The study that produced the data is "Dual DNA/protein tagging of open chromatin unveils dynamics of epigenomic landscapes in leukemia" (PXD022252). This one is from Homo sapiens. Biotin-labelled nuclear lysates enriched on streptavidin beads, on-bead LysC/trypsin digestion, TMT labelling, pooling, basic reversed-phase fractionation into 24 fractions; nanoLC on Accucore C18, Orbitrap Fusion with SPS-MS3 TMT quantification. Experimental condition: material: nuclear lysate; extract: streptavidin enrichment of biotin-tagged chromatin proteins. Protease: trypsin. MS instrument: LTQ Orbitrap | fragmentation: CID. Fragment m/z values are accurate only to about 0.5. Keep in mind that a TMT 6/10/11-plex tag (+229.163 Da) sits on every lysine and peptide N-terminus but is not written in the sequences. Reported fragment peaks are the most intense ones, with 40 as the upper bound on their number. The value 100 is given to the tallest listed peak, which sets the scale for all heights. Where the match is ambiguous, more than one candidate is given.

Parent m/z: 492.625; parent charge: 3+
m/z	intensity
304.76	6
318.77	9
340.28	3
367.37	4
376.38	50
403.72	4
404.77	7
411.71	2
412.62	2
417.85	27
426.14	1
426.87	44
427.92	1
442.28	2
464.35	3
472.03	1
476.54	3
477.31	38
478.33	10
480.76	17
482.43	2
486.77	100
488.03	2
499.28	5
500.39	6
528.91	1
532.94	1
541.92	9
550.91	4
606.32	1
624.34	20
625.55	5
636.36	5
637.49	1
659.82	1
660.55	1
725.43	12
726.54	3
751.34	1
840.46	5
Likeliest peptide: LVGHDTFTK, probability 0.99
Monoisotopic mass: 1474.8550 Da | Bond coverage: 6 of 8 | Protein match: Streptavidin (P22629) | Measured neutral mass: 1474.853 Da
Ion assignments:
304.76	6	?
318.77	9	b4²⁺
340.28	3	?
367.37	4	b5-H2O²⁺
376.38	50	b5²⁺ or y1
403.72	4	?
404.77	7	?
411.71	2	y5-H2O²⁺
412.62	2	?
417.85	27	b6-H2O²⁺
426.14	1	?
426.87	44	b6²⁺
427.92	1	?
442.28	2	?
464.35	3	?
472.03	1	?
476.54	3	?
477.31	38	y2
478.33	10	y2 M+1
480.76	17	y6-NH3²⁺ or y6-H2O²⁺
482.43	2	?
486.77	100	precursor-H2O³⁺
488.03	2	?
499.28	5	b3
500.39	6	b7²⁺
528.91	1	?
532.94	1	?
541.92	9	b8-H2O²⁺
550.91	4	b8²⁺
606.32	1	?
624.34	20	y3
625.55	5	?
636.36	5	b4
637.49	1	b4 M+1
659.82	1	?
660.55	1	?
725.43	12	y4
726.54	3	y4 M+1
751.34	1	?
840.46	5	y5